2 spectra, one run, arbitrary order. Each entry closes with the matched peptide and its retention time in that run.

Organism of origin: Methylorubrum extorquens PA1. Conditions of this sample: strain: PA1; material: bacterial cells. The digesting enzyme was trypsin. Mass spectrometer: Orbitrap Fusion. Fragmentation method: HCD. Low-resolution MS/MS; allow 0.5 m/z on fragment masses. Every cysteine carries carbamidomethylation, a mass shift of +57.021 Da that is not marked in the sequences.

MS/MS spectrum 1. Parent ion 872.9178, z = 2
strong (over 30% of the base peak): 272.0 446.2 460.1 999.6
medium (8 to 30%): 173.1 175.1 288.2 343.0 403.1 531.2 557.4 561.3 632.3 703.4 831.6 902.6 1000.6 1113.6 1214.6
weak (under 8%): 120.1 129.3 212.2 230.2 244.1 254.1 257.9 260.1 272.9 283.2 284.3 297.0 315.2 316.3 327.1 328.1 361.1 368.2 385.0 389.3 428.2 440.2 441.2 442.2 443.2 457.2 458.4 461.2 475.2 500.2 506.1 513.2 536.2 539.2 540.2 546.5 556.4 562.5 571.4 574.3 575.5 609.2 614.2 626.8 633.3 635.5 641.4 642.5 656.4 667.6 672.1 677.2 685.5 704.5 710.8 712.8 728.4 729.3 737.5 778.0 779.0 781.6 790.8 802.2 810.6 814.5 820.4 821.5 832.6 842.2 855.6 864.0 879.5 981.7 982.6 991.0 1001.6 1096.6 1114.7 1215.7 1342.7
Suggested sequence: [Carbamyl]-EVMGATNPAQAADGTIR
Reliability: 0.90
Fragment annotation:
- 173.1: b1
- 175.1: y1
- 244.1: a2
- 254.1: b2-H2O
- 272.0: b2
- 288.2: y2
- 389.3: y3
- 403.1: b3
- 442.2: b4-H2O
- 446.2: y4
- 460.1: b4
- 461.2: b4 M+1
- 513.2: b5-H2O
- 531.2: b5
- 557.4: y11++
- 561.3: y5
- 632.3: y6 or b6
- 703.4: y7
- 704.5: y7 M+1
- 728.4: b7-H2O
- 831.6: y8
- 832.6: y8 M+1
- 902.6: y9
- 982.6: y10-NH3
- 999.6: y10
- 1000.6: y10 M+1
- 1113.6: y11 or b11
- 1214.6: y12
- 1215.7: y12 M+1
- 1342.7: y14
RT (min): 65.7

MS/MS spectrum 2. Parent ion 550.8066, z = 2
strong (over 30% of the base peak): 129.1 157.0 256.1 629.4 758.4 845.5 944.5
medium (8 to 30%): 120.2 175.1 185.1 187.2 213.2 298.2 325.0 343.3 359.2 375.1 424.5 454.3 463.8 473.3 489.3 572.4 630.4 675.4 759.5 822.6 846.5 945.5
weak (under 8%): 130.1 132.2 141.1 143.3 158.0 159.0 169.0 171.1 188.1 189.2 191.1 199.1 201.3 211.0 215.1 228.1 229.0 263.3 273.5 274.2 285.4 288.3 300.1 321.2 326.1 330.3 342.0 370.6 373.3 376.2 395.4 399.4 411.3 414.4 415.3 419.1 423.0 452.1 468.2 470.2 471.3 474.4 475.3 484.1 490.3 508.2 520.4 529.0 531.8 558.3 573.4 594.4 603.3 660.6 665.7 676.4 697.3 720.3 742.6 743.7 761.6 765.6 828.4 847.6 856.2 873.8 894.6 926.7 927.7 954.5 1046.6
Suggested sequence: [Carbamyl]-IVSEGVNALR
Reliability: 0.85
Other contenders: another sequence or form - 0.15
Fragment annotation:
- 129.1: a1
- 157.0: b1
- 175.1: y1
- 256.1: b2
- 288.3: y2
- 343.3: b3
- 359.2: y3
- 454.3: b4-H2O
- 463.8: y9-H2O++
- 473.3: y4
- 474.4: y4 M+1
- 572.4: y5
- 573.4: y5 M+1
- 629.4: y6
- 630.4: y6 M+1
- 758.4: y7
- 759.5: y7 M+1
- 828.4: y8-NH3
- 845.5: y8
- 846.5: y8 M+1
- 944.5: y9
- 945.5: y9 M+1
RT (min): 76.7